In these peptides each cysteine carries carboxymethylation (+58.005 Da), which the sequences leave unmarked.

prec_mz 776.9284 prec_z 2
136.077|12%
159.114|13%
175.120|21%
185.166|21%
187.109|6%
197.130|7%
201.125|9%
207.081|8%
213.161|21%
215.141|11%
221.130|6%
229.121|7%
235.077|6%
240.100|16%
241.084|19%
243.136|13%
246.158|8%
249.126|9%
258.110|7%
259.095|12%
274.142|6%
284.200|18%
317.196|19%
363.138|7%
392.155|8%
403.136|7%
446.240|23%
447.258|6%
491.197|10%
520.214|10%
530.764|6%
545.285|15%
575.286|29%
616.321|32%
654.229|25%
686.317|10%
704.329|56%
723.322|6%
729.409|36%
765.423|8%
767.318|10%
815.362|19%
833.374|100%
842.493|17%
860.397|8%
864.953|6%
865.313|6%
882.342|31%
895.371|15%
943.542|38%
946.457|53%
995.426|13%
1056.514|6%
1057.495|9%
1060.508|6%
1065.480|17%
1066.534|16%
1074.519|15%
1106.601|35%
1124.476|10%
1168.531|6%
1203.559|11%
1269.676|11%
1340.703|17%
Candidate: LVAYYTLIAANGQR
Estimated probability: 0.99
Elemental formula: C71H113N19O20; Calculated monoisotopic mass: 1551.8409 Da; Mass error: +0.8 ppm; Share of listed intensity explained: 29%
What each peak is: y(1) at 175.120, y(5) at 545.285, y(6) at 616.321, y(7) at 729.409, y(8) at 842.493, y(9) at 943.542, y(10) at 1106.601, y(11) at 1269.676, y(12) at 1340.703, b(2) at 213.161, b(3) at 284.200, b(4) at 447.258, a(2) at 185.166, Y immonium at 136.077

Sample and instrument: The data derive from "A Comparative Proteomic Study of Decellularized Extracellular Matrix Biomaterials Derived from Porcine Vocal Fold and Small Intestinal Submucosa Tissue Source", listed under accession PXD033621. The sample is from Sus scrofa. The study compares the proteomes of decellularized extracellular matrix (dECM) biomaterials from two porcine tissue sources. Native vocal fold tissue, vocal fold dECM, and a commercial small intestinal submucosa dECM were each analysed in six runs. Sample details: material: small intestinal submucosa; treatment: decellularized (commercial). Protein cleavage by trypsin. Acquired on Orbitrap Fusion.